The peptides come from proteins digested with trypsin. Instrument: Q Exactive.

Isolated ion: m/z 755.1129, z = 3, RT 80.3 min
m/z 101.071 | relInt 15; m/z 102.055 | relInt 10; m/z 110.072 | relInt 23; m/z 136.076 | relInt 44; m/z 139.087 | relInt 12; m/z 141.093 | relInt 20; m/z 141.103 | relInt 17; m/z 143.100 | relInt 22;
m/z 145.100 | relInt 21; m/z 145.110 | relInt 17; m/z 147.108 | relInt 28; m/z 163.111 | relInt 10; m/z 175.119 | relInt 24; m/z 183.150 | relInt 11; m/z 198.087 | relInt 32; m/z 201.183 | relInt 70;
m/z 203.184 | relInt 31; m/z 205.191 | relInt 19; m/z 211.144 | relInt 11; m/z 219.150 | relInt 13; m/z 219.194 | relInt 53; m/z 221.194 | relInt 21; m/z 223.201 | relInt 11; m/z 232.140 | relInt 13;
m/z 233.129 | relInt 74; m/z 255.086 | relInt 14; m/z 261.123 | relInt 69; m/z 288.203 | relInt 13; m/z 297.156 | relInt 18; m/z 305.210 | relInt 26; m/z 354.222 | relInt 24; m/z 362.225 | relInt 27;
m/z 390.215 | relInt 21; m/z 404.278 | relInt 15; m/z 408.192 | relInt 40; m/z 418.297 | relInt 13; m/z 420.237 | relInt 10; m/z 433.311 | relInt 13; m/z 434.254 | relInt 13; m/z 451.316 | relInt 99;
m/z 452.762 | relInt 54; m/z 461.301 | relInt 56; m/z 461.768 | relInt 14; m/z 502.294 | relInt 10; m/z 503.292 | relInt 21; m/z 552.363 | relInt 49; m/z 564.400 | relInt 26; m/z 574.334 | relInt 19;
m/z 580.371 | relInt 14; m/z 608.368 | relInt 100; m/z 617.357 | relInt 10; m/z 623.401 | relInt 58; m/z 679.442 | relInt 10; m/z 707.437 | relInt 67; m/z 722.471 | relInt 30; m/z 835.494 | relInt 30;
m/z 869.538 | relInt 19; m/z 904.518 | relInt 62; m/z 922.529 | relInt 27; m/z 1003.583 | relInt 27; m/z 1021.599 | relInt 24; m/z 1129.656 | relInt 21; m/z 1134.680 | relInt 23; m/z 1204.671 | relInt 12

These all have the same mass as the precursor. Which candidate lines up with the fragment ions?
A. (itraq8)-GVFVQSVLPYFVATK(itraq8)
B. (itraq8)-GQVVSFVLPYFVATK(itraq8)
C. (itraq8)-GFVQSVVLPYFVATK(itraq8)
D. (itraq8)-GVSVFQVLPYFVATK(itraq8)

Option A.

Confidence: 99%
Assignments:
immonium Q 101.071
immonium Y 136.076
int LP-CO 183.150
int LP 211.144
int PY-CO 233.129
int PY 261.123
whole tag 305.210
int PYF 408.192
a2 433.311
y1 451.316
b2 461.301
y2 552.363
a3 580.371
b3 608.368
y3 623.401
a4 679.442
b4 707.437
y4 722.471
b5 835.494
y5 869.538
b6-H2O 904.518
b6 922.529
b7-H2O 1003.583
b7 1021.599
y7 1129.656
b8 1134.680